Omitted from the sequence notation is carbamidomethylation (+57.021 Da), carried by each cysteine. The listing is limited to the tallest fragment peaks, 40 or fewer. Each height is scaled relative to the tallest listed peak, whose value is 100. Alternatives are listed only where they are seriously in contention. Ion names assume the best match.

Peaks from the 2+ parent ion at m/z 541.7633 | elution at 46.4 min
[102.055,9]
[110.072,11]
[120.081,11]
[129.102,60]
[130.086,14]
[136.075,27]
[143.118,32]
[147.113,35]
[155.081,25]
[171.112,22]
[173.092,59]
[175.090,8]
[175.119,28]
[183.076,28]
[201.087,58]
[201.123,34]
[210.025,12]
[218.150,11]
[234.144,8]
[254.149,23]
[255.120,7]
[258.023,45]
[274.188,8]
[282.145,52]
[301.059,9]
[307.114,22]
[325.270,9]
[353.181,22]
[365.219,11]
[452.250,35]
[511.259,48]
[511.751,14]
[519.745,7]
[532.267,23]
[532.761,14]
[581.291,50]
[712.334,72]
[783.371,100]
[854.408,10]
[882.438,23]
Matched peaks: y7 (783.371), y6 (712.334), y1-H2O (129.102), a2 (173.092), b2 (201.087), b3-H2O (282.145), y5 (581.291), y4 (452.250), y1 (147.113), y2-NH3 (201.123), int(AV-CO) (143.118), b2-H2O (183.076), y8 (882.438), b4-H2O (353.181), int(AV) (171.112), p-H2O(2+) (532.761), y1-NH3 (130.086), y2 (218.150), y3 (365.219), immonium F (120.081), a1 (102.055)
Proposed peptides: {"EAVAMESFAK": 0.99}
Mods: none
Bond coverage: 8 of 9
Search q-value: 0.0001
Species: Mus musculus
Order not fixed by the main ion series: E1-A2

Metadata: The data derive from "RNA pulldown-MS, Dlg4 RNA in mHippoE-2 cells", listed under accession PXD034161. organism=Mus musculus. Conditions of this sample: strain: mHippoE-2; material: hippocampal cell line lysate; extract: RNA pulldown, streptavidin-agarose, biotin elution. For digestion, trypsin was used. For these measurements the instrument was Q Exactive HF.